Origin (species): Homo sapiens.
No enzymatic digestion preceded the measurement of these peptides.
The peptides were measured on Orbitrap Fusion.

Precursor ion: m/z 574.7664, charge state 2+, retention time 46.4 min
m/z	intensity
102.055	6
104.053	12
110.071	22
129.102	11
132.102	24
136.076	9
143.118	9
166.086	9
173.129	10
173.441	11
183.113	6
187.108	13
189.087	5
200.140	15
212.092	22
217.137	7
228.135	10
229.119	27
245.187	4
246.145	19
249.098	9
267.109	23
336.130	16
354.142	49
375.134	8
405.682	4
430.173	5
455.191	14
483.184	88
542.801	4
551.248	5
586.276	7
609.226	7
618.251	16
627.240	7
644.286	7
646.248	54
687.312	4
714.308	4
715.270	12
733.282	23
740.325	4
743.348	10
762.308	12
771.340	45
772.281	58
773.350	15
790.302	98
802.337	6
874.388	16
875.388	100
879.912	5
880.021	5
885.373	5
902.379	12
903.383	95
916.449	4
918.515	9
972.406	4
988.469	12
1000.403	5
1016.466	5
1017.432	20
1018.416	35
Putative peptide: SEHEYSGLNI
Confidence: very high
Calculated mass: 1147.5146 Da
Bond coverage: 7 of 9
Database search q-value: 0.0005
Source protein: UBX domain-containing protein 2B (UBXN2B, Q14CS0)
Protein's organism: Homo sapiens
Neutral mass: 1147.518 Da
Order taken from the database: S1-H3
Annotated peaks:
ion	m/z
a8	875.388
b7	790.302
b8	903.383
b4	483.184
b5	646.248
b3	354.142
y2-NH3	229.119
y1	132.102
b6	733.282
internal EH	267.109
immonium H	110.071
b9	1017.432
y2	246.145
a5	618.251
b3-H2O	336.130
a4	455.191
b6-H2O	715.270
a7	762.308
y2-H2O	228.135
internal EH-H2O	249.098
immonium Y	136.076
immonium E	102.055
internal HEY	430.173
b9-NH3	1000.403
a2	189.087
b8-H2O	885.373